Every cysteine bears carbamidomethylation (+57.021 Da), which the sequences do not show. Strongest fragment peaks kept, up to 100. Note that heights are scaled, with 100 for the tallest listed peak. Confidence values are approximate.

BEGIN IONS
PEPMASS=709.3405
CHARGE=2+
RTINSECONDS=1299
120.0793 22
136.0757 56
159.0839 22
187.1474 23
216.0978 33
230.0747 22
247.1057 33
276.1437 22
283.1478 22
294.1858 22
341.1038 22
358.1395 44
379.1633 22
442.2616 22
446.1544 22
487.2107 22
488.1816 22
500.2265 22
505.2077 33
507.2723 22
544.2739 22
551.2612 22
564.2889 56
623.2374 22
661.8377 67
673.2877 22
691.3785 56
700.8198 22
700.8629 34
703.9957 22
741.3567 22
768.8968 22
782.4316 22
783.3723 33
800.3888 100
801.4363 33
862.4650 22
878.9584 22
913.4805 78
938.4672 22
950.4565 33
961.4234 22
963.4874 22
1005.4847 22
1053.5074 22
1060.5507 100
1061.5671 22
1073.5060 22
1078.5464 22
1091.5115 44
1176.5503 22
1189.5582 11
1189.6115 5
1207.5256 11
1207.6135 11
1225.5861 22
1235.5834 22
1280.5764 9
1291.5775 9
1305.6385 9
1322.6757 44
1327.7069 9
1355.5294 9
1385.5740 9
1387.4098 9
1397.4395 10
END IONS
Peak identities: y6 at 800.3888; y8 at 1060.5507; y7 at 913.4805; immonium Y at 136.0757; b3 at 358.1395; b4 at 505.2077; y6-NH3 at 783.3723; immonium F at 120.0793; b2 at 230.0747; y2 at 294.1858; b3-NH3 at 341.1038; int QSY at 379.1633; b4-NH3 at 488.1816; y4 at 544.2739; parent-NH3^2+ at 700.8198; b8 at 961.4234
Assignment: NDQFIQQSYFK
Match probability: 0.99
Mods: none
Calculated mass: 1416.6674 Da
Mass error: -0.7 ppm
Intensity explained: 36%
Backbone bonds with an ion: 7 of 10
Observed mass: 1416.666 Da
Order not fixed by the main ion series: N1-D2, F10-K11

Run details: Experimental condition: organism: Schwanniomyces etchellsii; strain: CECT 11406; material: yeast cells. The digestion used trypsin. MS/MS acquired on TripleTOF 6600+.